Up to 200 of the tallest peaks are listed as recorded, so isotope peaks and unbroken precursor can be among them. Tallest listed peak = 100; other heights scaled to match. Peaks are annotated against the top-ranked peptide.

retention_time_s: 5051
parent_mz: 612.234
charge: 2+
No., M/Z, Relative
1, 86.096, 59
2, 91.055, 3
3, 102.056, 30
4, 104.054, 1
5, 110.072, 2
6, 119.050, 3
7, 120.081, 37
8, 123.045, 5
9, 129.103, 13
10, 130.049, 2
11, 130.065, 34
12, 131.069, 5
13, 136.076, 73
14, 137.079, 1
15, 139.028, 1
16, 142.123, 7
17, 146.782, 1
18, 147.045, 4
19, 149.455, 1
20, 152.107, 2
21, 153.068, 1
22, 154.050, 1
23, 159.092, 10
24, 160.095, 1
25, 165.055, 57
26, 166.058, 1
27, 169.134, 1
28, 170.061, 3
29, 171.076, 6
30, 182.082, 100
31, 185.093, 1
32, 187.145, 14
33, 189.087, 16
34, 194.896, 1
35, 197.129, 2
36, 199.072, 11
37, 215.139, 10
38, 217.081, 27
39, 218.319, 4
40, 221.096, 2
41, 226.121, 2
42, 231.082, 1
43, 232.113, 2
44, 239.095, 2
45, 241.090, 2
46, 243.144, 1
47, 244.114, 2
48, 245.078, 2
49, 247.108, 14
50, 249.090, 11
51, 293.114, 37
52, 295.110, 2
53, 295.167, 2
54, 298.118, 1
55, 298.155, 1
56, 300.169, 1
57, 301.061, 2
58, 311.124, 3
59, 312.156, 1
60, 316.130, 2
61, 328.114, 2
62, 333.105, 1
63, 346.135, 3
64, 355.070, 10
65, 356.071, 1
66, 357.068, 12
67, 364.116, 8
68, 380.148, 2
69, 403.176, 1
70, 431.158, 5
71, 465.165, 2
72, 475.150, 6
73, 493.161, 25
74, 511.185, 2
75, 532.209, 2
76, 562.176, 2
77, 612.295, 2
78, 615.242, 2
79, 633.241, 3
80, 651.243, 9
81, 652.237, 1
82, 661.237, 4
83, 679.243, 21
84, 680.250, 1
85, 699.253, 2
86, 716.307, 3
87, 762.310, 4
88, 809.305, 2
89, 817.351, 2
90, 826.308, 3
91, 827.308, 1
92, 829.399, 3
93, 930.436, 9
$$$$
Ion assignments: 102.056 imm. E, 104.054 imm. M, 120.081 imm. F, 136.076 imm. Y, 137.079 imm. Y iso1, 159.092 imm. W, 160.095 imm. W iso1, 182.082 y1+, 185.093 b2-CH4SO+, 189.087 TD-CO internal, 199.072 TD-H2O internal, 217.081 TD internal, 221.096 a2+, 231.082 b2-H2O+, 245.078 DE internal, 249.090 b2+, 293.114 y2-H2O+, 298.118 EW-H2O internal, 311.124 y2+, 316.130 EW internal, 364.116 b3+, 380.148 y3-H2O+, 431.158 DEW internal, 465.165 a4+, 475.150 b4-H2O+, 493.161 b4+, 615.242 b5-CH4SO+, 651.243 a5+, 679.243 b5+, 680.250 b5+ iso1, 762.310 b6-CH4SO+, 826.308 b6+, 827.308 b6+ iso1
Possible sequences:
  M[+15.9949]TDEWFSEY (99%)
PTMs: oxidation on M1
Molecular formula: C55H70N10O20S
Calculated mass: 1222.4489 Da
Backbone bonds with an ion: 7 of 8
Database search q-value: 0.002
Protein: Bleomycin hydrolase (BLMH, Q13867)
Residues: 410-418
Species: Homo sapiens
Neutral mass: 1222.453 Da

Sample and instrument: Sample source (organism): Homo sapiens. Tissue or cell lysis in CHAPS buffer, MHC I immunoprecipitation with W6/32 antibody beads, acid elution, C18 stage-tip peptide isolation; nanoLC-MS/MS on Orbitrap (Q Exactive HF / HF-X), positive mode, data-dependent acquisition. Recorded for this sample: extract: MHC class I immunoprecipitated peptides. Undigested sample; no protease applied.